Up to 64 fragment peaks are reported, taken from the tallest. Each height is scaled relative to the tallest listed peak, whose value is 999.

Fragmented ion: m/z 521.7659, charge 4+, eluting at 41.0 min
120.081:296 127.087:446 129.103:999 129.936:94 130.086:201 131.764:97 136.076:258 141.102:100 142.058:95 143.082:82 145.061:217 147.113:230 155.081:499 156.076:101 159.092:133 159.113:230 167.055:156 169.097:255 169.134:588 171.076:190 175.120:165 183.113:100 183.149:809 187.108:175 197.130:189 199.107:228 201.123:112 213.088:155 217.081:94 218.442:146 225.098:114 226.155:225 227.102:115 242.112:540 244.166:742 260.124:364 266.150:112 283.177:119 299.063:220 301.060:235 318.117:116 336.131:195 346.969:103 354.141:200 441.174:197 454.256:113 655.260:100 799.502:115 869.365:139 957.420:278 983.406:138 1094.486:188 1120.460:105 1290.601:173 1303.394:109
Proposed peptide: DTHSVDVDNHIVKPAPVPGS (prob. 0.90)
Modifications: none; Precursor error: +0.5 ppm; Share of listed intensity explained: 18%; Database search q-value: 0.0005; Residues the ladder does not order: D1-T2, V5-D6, V7-D8, I11-V17, P18-S20
Peak identities:
120.081 296 unknown
127.087 446 unknown
129.103 999 unknown
129.936 94 unknown
130.086 201 unknown
131.764 97 unknown
136.076 258 unknown
141.102 100 unknown
142.058 95 unknown
143.082 82 unknown
145.061 217 y2-H2O
147.113 230 unknown
155.081 499 unknown
156.076 101 unknown
159.092 133 unknown
159.113 230 unknown
167.055 156 unknown
169.097 255 unknown
169.134 588 unknown
171.076 190 unknown
175.120 165 unknown
183.113 100 unknown
183.149 809 unknown
187.108 175 unknown
197.130 189 unknown
199.107 228 unknown
201.123 112 unknown
213.088 155 unknown
217.081 94 b2
218.442 146 unknown
225.098 114 unknown
226.155 225 unknown
227.102 115 unknown
242.112 540 y3-H2O
244.166 742 unknown
260.124 364 y3
266.150 112 unknown
283.177 119 unknown
299.063 220 unknown
301.060 235 unknown
318.117 116 unknown
336.131 195 b3-H2O
346.969 103 unknown
354.141 200 b3
441.174 197 b4
454.256 113 unknown
655.260 100 b6
799.502 115 unknown
869.365 139 b8
957.420 278 unknown
983.406 138 b9
1094.486 188 unknown
1120.460 105 b10
1290.601 173 unknown
1303.394 109 unknown

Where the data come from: Experimental condition: material: conidial surface peptides (trypsin shaving); medium: potato dextrose agar. The peptides result from digestion with trypsin. Data were collected on Q Exactive HF.